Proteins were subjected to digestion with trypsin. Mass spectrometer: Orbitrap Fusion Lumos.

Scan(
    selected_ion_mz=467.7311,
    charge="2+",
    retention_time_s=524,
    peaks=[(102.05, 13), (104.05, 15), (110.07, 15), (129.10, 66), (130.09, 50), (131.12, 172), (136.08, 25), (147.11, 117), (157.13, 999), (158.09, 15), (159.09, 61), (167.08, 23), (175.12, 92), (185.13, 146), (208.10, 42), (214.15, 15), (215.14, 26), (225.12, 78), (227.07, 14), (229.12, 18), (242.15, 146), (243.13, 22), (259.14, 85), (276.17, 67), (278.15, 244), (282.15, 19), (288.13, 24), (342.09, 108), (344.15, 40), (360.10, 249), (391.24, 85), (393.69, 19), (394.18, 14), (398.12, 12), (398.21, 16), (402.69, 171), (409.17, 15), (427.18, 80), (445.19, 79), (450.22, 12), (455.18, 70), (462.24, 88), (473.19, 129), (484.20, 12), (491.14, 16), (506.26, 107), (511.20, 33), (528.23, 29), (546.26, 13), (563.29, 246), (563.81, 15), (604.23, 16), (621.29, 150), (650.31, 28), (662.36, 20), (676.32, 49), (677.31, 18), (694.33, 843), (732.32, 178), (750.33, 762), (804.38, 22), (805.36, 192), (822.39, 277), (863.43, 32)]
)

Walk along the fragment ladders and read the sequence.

The precursor ion at m/z 467.7311 carries charge 2+, so its neutral mass is 933.448 Da.

y series | from C-terminus | start H2O + H+ (19.018):
y1 147.11: +128.09 = K
y2 278.15: +131.04 = M
y3 391.24: +113.09 = L/I
y4 506.26: +115.02 = D
y5 621.29: +115.03 = D
y6 750.33: +129.04 = E
Delta mass, final y ion to intact peptide (MH+): 184.12 = a gap, perhaps A + L/I

These singly charged ions give only part of the sequence: <gap 184.12>EDDLMK. Mass does not tell L from I, so L stands for either.

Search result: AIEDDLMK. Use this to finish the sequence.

AI weighs 184.121, for the gap of 184.12.
Its calculated mass is 933.448 Da, and the precursor gives 933.448.

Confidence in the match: 99%
Assigned peaks:
102.05 imm(E)
104.05 imm(M)
129.10 y1-H2O
130.09 y1-NH3
147.11 y1
157.13 a2
185.13 b2
215.14 int(IE-CO)
225.12 int(IE-H2O)
229.12 int(DL)
243.13 int(IE)
278.15 y2
342.09 int(EDD-H2O)
344.15 int(DDL)
360.10 int(EDD)
391.24 y3
473.19 int(IEDD)
506.26 y4
621.29 y5
732.32 y6-H2O
750.33 y6